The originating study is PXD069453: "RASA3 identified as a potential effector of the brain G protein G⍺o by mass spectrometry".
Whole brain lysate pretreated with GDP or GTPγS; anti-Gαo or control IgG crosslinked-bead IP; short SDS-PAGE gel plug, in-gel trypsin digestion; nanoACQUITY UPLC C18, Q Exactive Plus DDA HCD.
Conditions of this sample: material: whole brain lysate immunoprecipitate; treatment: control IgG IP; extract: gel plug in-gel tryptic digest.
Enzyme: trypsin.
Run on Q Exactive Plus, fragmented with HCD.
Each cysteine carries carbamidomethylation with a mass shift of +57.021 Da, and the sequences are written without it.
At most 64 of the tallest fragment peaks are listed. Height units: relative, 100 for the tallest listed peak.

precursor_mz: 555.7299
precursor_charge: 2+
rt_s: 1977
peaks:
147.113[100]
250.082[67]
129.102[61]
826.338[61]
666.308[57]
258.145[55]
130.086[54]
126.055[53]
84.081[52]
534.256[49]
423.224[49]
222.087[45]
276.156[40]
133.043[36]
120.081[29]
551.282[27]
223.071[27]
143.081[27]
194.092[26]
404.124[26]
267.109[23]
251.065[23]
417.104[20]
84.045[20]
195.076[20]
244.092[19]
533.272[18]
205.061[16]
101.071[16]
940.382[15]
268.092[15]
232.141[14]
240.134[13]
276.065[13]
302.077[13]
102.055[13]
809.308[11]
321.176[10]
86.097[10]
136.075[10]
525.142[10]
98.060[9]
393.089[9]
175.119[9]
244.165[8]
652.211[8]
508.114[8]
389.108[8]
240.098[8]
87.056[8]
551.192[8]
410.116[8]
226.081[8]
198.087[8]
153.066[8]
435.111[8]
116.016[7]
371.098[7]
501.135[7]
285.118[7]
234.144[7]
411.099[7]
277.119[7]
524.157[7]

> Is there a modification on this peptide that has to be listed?
Yes. To be listed: acetylation on the N-terminus.

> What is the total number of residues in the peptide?
Residue count: 8.

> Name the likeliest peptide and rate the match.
{"(ac)-QNCDQFEK": "90%"}

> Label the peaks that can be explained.
* 147.113 = y1
* 129.102 = y1-H2O
* 826.338 = y6
* 666.308 = y5
* 258.145 = y2-H2O
* 130.086 = y1-NH3
* 84.081 = K-NH3 immonium
* 534.256 = y4-NH3
* 423.224 = y3
* 276.156 = y2
* 133.043 = C(cam) immonium
* 120.081 = F immonium
* 551.282 = y4
* 143.081 = a1
* 404.124 = internal CDQ
* 267.109 = b2-H2O
* 84.045 = E-H2O immonium
* 244.092 = internal DQ
* 533.272 = y4-H2O
* 101.071 = Q immonium
* 940.382 = y7
* 268.092 = b2-NH3
* 276.065 = internal CD
* 102.055 = E immonium
* 809.308 = y6-NH3
* 87.056 = N immonium
* 551.192 = internal CDQF
* 285.118 = b2
* 277.119 = internal FE

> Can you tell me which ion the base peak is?
You are looking at y1 at m/z 147.113, which corresponds to the last residue (K), charge 1+.

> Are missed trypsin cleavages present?
Missed sites: 0.

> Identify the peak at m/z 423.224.
m/z 423.224 = y3; the last 3 residues (FEK), charge 1+.

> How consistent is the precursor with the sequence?
Taking 555.7297 as the calculated m/z, the error equals +0.4 ppm.